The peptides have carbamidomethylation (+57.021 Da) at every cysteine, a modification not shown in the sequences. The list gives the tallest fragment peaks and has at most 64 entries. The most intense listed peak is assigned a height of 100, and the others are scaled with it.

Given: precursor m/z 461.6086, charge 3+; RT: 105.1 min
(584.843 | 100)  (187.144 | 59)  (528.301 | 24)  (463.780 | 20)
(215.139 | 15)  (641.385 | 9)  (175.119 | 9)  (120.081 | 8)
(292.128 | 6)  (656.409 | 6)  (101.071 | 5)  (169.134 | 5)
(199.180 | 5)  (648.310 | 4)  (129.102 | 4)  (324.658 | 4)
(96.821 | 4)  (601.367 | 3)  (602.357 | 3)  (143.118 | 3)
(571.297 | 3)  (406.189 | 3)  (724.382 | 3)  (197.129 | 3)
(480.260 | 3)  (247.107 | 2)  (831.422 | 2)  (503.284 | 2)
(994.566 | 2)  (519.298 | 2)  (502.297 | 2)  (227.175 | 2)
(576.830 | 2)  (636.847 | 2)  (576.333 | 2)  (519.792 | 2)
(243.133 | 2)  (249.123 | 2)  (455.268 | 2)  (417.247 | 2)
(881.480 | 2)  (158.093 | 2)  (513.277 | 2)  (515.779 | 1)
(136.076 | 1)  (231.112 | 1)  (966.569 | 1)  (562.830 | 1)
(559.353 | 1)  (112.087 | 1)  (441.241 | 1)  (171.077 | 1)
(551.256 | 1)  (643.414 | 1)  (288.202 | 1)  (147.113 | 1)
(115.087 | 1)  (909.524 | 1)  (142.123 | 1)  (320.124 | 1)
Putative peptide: TLLENRPVTALR - 99%
Mods: none
Elemental formula: C60H107N19O18
Mass error: -0.1 ppm
Explained intensity: 74%
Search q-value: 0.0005
Order not shown by the fragments: N5-R6, V8-A10
Fragment matches: 112.087 is immonium R-NH3, 158.093 is y1-NH3, 175.119 is y1, 187.144 is a2, 197.129 is b2-H2O, 199.180 is int. LL-CO, 215.139 is b2, 227.175 is int. LL, 243.133 is int. LE, 288.202 is y2, 455.268 is y8-NH3++, 463.780 is y8++, 513.277 is int. LENR, 519.298 is y9-H2O++, 519.792 is y9-NH3++, 528.301 is y9++, 559.353 is y5, 576.333 is y10-NH3++, 576.830 is y10-NH3++ 13C, 584.843 is y10++, 641.385 is y11++, 656.409 is y6, 909.524 is y8-NH3

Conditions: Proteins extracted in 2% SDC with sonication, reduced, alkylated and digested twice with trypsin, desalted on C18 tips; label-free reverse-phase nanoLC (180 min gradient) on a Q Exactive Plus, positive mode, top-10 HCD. Sample conditions: organism: Synechococcus; treatment: uninfected. Enzyme used for proteolysis: trypsin. The technique used to fragment the peptides was HCD.